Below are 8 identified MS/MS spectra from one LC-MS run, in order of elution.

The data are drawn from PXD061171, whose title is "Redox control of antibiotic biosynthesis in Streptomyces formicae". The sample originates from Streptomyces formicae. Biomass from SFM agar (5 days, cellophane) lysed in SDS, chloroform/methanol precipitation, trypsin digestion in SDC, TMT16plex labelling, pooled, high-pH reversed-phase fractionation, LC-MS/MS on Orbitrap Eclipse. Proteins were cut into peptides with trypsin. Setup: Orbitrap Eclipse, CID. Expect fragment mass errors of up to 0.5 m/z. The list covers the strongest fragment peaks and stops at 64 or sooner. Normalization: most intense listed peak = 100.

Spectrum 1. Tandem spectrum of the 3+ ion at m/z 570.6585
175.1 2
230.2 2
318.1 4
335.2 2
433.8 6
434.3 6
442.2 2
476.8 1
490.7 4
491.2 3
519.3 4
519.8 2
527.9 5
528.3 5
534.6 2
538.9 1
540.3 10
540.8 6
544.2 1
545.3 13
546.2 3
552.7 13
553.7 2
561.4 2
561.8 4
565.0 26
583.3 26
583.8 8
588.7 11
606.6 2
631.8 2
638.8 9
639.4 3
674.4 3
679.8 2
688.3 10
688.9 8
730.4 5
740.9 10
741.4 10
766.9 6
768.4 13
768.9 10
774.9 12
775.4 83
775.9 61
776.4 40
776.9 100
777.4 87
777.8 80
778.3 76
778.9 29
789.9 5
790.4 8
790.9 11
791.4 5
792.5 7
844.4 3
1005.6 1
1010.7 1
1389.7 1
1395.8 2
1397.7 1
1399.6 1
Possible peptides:
1. [TMTpro]-EK[TMTpro]NGQPIC[Carbamidomethyl]R (confidence 90%)
Molecular formula: C60[13C]14H126N18[15N]4O21S
Fragment assignments: 318.1: y2-NH3+; 335.2: y2+; 433.8: b2++; 434.3: b1+; 490.7: b3++; 519.3: b4++; 528.3: y4-NH3+; 545.3: y4+; 546.2: y4+ 13C; 565.0: parent-H2O+++; 583.3: b5++; 631.8: b6++; 638.8: y8++; 688.3: b7++; 730.4: y6+; 768.4: b8++; 844.4: y7+

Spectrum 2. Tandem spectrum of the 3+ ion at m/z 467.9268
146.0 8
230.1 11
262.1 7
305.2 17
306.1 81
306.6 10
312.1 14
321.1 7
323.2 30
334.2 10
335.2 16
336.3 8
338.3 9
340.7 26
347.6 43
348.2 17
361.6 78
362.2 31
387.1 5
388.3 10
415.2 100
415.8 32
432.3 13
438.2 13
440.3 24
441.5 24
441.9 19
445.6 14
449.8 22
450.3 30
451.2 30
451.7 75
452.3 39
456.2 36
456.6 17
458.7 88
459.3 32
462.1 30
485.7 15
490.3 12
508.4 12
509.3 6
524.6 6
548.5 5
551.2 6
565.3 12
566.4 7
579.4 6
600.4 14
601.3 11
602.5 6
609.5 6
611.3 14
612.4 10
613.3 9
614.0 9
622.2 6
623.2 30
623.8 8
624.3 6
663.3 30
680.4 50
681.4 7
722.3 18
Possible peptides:
1. [TMTpro]-NM[Oxidation]GVDNK[TMTpro] (confidence 90%)
Molecular formula: C46[13C]14H102N12[15N]4O19S
Protein: cAMP-binding proteins-catabolite gene activator and regulatory subunit of cAMP-dependent protein kinase (KY5_2744, A0A291Q809)
Fragment assignments: 340.7: y3++; 361.6: b4++; 462.1: parent-H2O+++; 565.3: y2+; 623.2: b3+; 680.4: y3+; 681.4: y3+ 13C; 722.3: b4+

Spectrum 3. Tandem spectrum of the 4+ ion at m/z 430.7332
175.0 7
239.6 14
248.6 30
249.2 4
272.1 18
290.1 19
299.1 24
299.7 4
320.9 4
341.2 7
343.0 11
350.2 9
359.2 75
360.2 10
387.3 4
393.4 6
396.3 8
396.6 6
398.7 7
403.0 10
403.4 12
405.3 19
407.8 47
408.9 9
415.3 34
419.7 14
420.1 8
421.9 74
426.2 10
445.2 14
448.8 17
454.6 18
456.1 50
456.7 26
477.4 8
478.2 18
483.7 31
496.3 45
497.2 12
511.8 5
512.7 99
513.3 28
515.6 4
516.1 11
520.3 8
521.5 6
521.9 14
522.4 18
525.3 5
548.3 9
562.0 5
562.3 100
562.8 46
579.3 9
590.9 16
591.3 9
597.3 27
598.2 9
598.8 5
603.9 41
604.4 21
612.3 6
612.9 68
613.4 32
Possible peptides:
1. [TMTpro]-YGRDDLVTHSPR (confidence 99%)
Molecular formula: C68[13C]7H119N21[15N]2O23
Protein: Beta-lactamase (KY5_5681c, A0A291QG68)
Fragment assignments: 175.0: y1+; 272.1: y2+; 359.2: y3+; 360.2: y3+ 13C; 398.7: b4++; 405.3: y7++; 456.1: b5++; 483.7: b10+++; 496.3: y4+; 512.7: b6++; 520.3: y9++; 525.3: b2+; 562.3: b7++; 579.3: y5-H2O+; 597.3: y5+; 612.9: b8++

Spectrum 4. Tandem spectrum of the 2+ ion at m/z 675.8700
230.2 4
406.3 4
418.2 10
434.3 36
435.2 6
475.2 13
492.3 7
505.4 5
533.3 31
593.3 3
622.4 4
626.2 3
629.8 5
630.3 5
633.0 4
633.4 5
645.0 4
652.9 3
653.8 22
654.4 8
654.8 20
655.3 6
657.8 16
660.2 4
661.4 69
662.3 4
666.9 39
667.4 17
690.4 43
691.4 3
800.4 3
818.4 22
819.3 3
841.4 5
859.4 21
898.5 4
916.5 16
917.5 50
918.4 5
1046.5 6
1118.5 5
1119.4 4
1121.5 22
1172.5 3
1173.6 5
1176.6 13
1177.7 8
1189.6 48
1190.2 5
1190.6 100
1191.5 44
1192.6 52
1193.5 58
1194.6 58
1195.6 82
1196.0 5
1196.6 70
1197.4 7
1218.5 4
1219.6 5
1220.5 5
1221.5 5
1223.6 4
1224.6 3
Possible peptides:
1. [TMTpro]-EVQPTGPYR (confidence 99%)
Molecular formula: C54[13C]7H96N14[15N]2O18
Protein: Siderophore biosynthesis non-ribosomal peptide synthetase modules (KY5_3423, A0A291Q9R1)
Fragment assignments: 406.3: a1+; 418.2: y3-NH3+; 434.3: b1+; 475.2: y4-NH3+; 492.3: y4+; 505.4: a2+; 533.3: b2+; 593.3: y5+; 633.4: a3+; 661.4: b3+; 662.3: b3+ 13C; 666.9: parent-H2O++; 690.4: y6+; 691.4: y6+ 13C; 800.4: y7-H2O+; 818.4: y7+; 819.3: y7+ 13C; 841.4: b5-H2O+; 859.4: b5+; 898.5: b6-H2O+; 916.5: b6+; 917.5: y8+; 918.4: y8+ 13C; 1176.6: b8+; 1177.7: b8+ 13C

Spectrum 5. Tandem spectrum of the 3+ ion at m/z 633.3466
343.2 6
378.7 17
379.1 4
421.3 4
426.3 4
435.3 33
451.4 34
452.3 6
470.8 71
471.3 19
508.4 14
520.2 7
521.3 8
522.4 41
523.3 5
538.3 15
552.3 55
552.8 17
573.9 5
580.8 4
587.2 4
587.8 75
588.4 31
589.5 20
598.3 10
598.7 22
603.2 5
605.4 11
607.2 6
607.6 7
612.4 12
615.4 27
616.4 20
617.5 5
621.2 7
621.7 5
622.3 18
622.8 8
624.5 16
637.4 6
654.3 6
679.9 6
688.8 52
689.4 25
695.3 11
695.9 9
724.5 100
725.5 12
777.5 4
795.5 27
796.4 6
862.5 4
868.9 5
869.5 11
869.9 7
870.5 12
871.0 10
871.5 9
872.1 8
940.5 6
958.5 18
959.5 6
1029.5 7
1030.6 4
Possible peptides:
1. [TMTpro]-QDHALAYASDAK[TMTpro] (confidence 99%)
Molecular formula: C71[13C]14H134N18[15N]4O26
Fragment assignments: 343.2: b3++; 378.7: b4++; 435.3: b5++; 451.4: y1+; 452.3: y1+ 13C; 470.8: b6++; 520.2: a2+; 522.4: y2+; 523.3: y2+ 13C; 552.3: b7++; 587.8: b8++; 622.3: b9-H2O++; 637.4: y3+; 679.9: b10-H2O++; 688.8: b10++; 724.5: y4+; 725.5: y4+ 13C; 777.5: y5-H2O+; 795.5: y5+; 796.4: y5+ 13C; 869.5: b5+; 958.5: y6+; 959.5: y6+ 13C; 1029.5: y7+; 1030.6: y7+ 13C

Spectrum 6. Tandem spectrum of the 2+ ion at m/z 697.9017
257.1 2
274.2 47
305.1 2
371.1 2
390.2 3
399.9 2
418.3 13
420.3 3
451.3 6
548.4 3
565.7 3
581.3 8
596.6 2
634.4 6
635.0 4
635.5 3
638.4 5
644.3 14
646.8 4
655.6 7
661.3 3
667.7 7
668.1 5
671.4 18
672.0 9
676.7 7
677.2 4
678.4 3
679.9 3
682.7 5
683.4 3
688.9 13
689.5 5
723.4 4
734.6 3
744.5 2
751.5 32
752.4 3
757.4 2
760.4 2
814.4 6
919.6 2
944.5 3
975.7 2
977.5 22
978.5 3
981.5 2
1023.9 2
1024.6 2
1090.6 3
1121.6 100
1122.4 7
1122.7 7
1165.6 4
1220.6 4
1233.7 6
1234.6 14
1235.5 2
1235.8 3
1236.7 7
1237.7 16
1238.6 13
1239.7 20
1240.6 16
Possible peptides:
1. [TMTpro]-LYGIPASDVR (confidence 99%)
Molecular formula: C57[13C]7H104N14[15N]2O18
Protein: Xaa-Pro aminopeptidase (KY5_3975, A0A291QC02)
Fragment assignments: 257.1: y2-NH3+; 274.2: y2+; 418.3: b1+; 581.3: b2+; 638.4: b3+; 644.3: y6+; 688.9: parent-H2O++; 723.4: a4+; 751.5: b4+; 752.4: b4+ 13C; 757.4: y7+; 814.4: y8+; 919.6: b6+; 977.5: y9+; 978.5: y9+ 13C; 1121.6: b8+; 1122.4: b8+ 13C; 1220.6: b9+

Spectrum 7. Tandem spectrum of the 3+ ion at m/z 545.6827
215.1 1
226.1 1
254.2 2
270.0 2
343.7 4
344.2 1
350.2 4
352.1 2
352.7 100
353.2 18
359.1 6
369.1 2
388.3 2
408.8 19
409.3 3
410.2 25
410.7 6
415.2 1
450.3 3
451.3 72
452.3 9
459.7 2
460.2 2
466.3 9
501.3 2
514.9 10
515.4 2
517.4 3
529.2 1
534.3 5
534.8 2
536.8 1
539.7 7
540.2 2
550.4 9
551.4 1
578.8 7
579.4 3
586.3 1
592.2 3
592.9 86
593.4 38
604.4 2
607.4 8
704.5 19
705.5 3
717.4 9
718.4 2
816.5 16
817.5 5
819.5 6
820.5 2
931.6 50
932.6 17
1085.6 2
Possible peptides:
1. [TMTpro]-LVSIVDPGVK[TMTpro] (confidence 99%)
Molecular formula: C63[13C]14H133N13[15N]4O20
Protein: Alpha-glucosidase (KY5_1123, A0A291Q332)
Fragment assignments: 352.7: y4++; 408.8: b5++; 410.2: y5++; 451.3: y1+; 452.3: y1+ 13C; 459.7: y6++; 466.3: b6++; 514.9: b7++; 517.4: b2+; 534.3: b8-H2O++; 550.4: y2+; 551.4: y2+ 13C; 592.9: b9++; 604.4: b3+; 607.4: y3+; 704.5: y4+; 705.5: y4+ 13C; 717.4: b4+; 718.4: b4+ 13C; 816.5: b5+; 817.5: b5+ 13C; 819.5: y5+; 820.5: y5+ 13C; 931.6: b6+; 932.6: b6+ 13C; 1085.6: b8+

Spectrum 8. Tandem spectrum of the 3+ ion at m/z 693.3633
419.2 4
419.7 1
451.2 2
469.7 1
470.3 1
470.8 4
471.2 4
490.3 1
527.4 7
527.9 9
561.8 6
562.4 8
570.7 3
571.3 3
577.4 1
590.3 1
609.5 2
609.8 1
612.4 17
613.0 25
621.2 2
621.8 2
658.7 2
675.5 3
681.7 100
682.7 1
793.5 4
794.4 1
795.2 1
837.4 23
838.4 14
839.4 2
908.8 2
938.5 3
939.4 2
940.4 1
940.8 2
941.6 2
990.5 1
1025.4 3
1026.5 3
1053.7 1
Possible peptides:
1. [TMTpro]-FVEIFLSTPYSGEER (confidence 90%)
Molecular formula: C90[13C]7H145N19[15N]2O29
Protein: Ribose-5-phosphate isomerase B (KY5_2756c, A0A291Q8M2)
Fragment assignments: 419.2: y7++; 612.4: b8-H2O++; 793.5: b4+; 794.4: b4+ 13C; 837.4: y7+; 838.4: y7+ 13C; 938.5: y8+; 939.4: y8+ 13C; 1025.4: y9+; 1026.5: y9+ 13C